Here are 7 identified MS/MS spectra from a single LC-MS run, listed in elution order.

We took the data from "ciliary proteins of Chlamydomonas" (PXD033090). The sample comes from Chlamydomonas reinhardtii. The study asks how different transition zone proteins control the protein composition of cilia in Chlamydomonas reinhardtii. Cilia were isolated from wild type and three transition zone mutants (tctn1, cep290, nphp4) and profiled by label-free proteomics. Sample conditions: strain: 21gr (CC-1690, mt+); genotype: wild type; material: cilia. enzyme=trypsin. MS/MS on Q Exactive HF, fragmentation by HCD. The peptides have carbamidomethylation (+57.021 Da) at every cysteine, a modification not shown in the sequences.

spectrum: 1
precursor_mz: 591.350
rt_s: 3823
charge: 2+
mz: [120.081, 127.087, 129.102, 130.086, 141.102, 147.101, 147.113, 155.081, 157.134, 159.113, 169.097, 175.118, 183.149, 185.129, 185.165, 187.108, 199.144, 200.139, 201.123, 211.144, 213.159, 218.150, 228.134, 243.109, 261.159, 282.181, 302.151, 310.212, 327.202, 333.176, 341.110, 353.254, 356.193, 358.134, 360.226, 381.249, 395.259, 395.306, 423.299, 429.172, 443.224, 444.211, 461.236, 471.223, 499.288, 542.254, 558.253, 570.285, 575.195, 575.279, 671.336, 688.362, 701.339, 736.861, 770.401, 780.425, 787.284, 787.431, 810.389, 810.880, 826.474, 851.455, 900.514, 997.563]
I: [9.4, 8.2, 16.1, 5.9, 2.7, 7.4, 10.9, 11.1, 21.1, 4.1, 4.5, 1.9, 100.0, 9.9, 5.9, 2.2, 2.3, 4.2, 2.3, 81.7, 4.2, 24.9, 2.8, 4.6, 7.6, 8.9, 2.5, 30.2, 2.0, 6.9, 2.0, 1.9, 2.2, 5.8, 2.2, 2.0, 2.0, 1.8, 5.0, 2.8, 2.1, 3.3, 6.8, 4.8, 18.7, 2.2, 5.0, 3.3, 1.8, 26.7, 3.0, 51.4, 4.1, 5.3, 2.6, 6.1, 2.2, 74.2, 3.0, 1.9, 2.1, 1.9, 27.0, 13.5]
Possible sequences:
1) LAPLVINQDAK | 0.99
PTMs: none; Neutral mass: 1180.685 Da
Ions assigned:
m/z 129.102: y1-18
m/z 130.086: y1-17
m/z 141.102: internal AP-28
m/z 147.113: y1
m/z 157.134: a2
m/z 169.097: internal AP
m/z 183.149: internal PL-28
m/z 185.129: b2
m/z 185.165: internal LV-28
m/z 200.139: y2-18
m/z 201.123: y2-17
m/z 211.144: internal PL
m/z 213.159: internal LV
m/z 218.150: y2
m/z 228.134: internal IN
m/z 243.109: internal NQ
m/z 282.181: b3
m/z 310.212: internal PLV
m/z 327.202: internal VIN
m/z 333.176: y3
m/z 356.193: internal INQ
m/z 358.134: internal NQD
m/z 381.249: internal APLV
m/z 423.299: internal PLVI
m/z 429.172: internal NQDA
m/z 443.224: y4-18
m/z 444.211: y4-17
m/z 461.236: y4
m/z 471.223: internal INQD
m/z 499.288: y9^2
m/z 558.253: y5-17
m/z 575.279: y5
m/z 671.336: y6-17
m/z 688.362: y6
m/z 770.401: y7-17
m/z 787.431: y7
m/z 900.514: y8
m/z 997.563: y9

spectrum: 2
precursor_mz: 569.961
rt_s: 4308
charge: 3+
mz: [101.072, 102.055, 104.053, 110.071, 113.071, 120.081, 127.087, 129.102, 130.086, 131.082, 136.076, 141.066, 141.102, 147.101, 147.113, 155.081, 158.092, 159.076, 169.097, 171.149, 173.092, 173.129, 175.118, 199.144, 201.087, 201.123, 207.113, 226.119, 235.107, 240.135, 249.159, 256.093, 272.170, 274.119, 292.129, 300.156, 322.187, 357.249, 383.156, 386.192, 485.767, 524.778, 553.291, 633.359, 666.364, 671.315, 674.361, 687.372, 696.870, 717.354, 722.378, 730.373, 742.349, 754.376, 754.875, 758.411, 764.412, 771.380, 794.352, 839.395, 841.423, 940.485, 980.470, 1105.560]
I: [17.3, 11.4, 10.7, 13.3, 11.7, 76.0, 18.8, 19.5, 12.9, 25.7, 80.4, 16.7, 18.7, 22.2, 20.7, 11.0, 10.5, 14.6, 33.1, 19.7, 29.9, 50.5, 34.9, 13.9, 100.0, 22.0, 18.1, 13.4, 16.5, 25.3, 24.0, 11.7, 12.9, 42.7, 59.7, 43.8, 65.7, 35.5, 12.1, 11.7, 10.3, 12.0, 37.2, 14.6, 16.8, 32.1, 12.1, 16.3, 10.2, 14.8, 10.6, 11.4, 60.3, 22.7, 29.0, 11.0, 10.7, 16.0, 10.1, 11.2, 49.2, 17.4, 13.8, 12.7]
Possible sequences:
1) FSGAPAAGPGLDIGHSPR via the M+1 peak | 0.90
PTMs: none; Neutral mass: 1706.861 Da (M+1 peak)
Ions assigned:
m/z 110.071: Imm-H
m/z 120.081: Imm-F
m/z 158.092: y1-17
m/z 175.118: y1
m/z 207.113: a2
m/z 226.119: internal GAP
m/z 235.107: b2
m/z 240.135: internal APA
m/z 272.170: y2
m/z 274.119: b3-18
m/z 292.129: b3
m/z 524.778: y10^2
m/z 553.291: y5
m/z 666.364: y6
m/z 771.380: y17-18^2
m/z 1105.560: y11

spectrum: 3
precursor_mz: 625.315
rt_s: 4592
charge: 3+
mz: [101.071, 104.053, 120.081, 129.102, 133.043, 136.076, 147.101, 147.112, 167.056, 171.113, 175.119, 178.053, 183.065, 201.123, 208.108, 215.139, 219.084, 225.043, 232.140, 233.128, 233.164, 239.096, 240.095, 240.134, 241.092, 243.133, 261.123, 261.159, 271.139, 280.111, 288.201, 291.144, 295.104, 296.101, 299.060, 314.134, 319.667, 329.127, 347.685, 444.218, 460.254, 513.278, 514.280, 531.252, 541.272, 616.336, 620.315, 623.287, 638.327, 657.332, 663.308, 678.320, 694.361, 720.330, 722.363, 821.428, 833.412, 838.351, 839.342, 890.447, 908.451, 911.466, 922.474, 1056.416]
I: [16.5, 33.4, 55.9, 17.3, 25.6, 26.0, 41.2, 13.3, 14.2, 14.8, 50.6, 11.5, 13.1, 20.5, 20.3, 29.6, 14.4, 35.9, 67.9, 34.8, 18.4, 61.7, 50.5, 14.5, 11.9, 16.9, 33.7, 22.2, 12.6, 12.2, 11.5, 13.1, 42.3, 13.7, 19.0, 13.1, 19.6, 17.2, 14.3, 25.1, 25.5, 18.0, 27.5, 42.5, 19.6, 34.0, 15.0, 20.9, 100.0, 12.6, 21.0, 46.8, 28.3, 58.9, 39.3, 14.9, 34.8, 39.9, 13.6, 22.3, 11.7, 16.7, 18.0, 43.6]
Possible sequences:
1) DLPHPPPPAPTDPPGPDR via the M+1 peak | 0.90
PTMs: none; Neutral mass: 1872.923 Da (M+1 peak)
Ions assigned:
m/z 175.119: y1
m/z 201.123: a2
m/z 271.139: y5^2
m/z 319.667: y6^2
m/z 444.218: y4
m/z 541.272: y5
m/z 620.315: y6-18
m/z 638.327: y6
m/z 657.332: b6
m/z 922.474: b9

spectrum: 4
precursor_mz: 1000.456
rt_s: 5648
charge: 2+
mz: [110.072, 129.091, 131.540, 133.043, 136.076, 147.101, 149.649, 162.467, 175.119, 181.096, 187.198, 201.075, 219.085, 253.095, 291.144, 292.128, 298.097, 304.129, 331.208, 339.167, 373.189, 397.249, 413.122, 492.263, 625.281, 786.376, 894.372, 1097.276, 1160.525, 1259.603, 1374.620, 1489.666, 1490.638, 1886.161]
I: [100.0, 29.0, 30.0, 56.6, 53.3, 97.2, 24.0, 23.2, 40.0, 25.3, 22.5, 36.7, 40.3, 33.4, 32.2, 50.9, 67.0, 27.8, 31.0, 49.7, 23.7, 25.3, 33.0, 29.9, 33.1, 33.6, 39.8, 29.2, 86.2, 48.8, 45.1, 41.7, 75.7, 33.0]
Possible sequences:
1) VICHDTCTFEEIYGVR via the M+1 peak | 0.85
2) something unlisted | 0.15
PTMs: only the fixed ones; Neutral mass: 1998.897 Da (M+1 peak)
Ions assigned:
m/z 110.072: Imm-H
m/z 133.043: Imm-C(cam)
m/z 136.076: Imm-Y
m/z 175.119: y1
m/z 331.208: y3
m/z 373.189: b3
m/z 413.122: internal CHD
m/z 625.281: b5
m/z 1374.620: y11
m/z 1489.666: y12

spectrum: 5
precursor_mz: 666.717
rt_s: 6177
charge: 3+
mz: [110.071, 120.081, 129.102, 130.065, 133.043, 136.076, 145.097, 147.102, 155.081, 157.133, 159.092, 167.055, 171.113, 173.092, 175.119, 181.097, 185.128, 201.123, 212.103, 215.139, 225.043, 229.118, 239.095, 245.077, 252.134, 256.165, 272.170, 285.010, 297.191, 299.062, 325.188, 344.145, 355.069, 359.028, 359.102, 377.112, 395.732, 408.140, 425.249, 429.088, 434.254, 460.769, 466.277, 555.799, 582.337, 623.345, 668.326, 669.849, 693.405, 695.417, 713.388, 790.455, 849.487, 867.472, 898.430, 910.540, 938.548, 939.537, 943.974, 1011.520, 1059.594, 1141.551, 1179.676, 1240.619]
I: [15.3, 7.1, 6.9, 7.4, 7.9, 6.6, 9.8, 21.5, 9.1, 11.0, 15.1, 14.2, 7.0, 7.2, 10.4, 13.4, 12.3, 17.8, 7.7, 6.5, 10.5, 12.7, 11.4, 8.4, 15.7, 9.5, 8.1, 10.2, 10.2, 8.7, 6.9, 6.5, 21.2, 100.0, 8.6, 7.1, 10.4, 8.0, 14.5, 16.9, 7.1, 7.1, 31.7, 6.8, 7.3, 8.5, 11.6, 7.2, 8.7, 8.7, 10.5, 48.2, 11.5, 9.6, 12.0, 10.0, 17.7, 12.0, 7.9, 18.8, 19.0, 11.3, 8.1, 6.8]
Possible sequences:
1) RPSALGLATAPTAPGGLPPPR via the M+1 peak | 0.90
PTMs: none; Neutral mass: 1997.129 Da (M+1 peak)
Ions assigned:
m/z 175.119: y1
m/z 212.103: internal PGG
m/z 272.170: y2
m/z 325.188: internal PGGL
m/z 395.732: y8^2
m/z 425.249: b9-18^2
m/z 434.254: b9^2
m/z 460.769: b10-18^2
m/z 466.277: y4
m/z 582.337: b6
m/z 693.405: y7
m/z 695.417: b7
m/z 790.455: y8
m/z 849.487: b9-18
m/z 910.540: a10
m/z 938.548: b10
m/z 1059.594: y11

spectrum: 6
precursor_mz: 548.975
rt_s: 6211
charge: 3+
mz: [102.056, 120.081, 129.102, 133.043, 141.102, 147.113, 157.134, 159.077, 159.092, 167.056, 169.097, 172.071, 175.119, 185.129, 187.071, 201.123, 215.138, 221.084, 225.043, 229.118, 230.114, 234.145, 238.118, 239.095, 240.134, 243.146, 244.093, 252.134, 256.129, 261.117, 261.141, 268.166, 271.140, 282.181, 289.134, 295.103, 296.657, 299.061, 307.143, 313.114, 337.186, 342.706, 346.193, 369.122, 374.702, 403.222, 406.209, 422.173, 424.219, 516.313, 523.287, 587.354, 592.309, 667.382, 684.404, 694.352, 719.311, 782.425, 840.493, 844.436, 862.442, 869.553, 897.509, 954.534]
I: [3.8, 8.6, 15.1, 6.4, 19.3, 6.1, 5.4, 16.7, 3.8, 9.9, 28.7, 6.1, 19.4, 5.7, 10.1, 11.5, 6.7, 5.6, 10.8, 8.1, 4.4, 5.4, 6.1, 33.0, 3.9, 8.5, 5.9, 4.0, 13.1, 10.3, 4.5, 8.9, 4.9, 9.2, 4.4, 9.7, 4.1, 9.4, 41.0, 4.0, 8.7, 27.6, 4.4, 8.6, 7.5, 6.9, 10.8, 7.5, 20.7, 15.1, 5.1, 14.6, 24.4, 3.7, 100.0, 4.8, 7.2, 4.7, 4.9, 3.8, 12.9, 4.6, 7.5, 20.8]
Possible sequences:
1) PAPASPAVGGGVPALVER | 0.99
PTMs: none; Neutral mass: 1643.903 Da
Ions assigned:
m/z 102.056: Imm-E
m/z 141.102: a2
m/z 157.134: internal AL-28
m/z 159.077: internal AS
m/z 169.097: b2
m/z 172.071: internal GGG
m/z 175.119: y1
m/z 185.129: internal AL
m/z 201.123: internal VE-28
m/z 229.118: internal VE
m/z 238.118: internal PAS-18
m/z 240.134: internal APA
m/z 256.129: internal PAS
m/z 268.166: internal PAV
m/z 271.140: internal VGGG
m/z 282.181: internal PAL
m/z 337.186: b4
m/z 342.706: y6^2
m/z 406.209: b5-18
m/z 424.219: b5
m/z 516.313: y4
m/z 523.287: internal PASPAV
m/z 587.354: y5
m/z 592.309: b7
m/z 667.382: y6-17
m/z 684.404: y6
m/z 840.493: y8
m/z 844.436: b11-18
m/z 862.442: b11
m/z 897.509: y9
m/z 954.534: y10

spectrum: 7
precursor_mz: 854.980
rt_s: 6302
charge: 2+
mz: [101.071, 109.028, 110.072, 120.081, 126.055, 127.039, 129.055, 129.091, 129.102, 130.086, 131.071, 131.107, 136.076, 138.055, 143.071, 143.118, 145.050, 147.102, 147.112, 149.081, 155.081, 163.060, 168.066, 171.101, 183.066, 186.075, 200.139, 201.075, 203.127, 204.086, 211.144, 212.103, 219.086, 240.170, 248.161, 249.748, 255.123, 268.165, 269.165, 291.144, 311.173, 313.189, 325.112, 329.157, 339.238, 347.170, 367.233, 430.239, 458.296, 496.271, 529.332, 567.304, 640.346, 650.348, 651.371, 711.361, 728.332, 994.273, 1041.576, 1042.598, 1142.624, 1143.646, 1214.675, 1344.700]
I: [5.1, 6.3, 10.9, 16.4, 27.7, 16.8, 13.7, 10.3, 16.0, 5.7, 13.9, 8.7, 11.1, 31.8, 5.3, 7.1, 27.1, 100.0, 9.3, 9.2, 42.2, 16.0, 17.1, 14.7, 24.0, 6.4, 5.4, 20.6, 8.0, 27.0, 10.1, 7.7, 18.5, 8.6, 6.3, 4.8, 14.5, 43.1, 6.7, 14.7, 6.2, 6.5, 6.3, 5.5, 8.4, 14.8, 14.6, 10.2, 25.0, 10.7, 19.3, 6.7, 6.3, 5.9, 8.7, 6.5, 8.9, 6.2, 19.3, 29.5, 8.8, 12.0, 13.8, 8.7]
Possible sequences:
1) PGIVEATPSSGAIAPLTK | 0.99
PTMs: none; Neutral mass: 1707.945 Da
Ions assigned:
m/z 129.102: y1-18
m/z 130.086: y1-17
m/z 147.112: y1
m/z 155.081: b2
m/z 240.170: a3
m/z 248.161: y2
m/z 268.165: b3
m/z 339.238: a4
m/z 367.233: b4
m/z 458.296: y4
m/z 496.271: b5
m/z 529.332: y5
m/z 567.304: b6
m/z 650.348: b7-18
m/z 1041.576: y11
m/z 1142.624: y12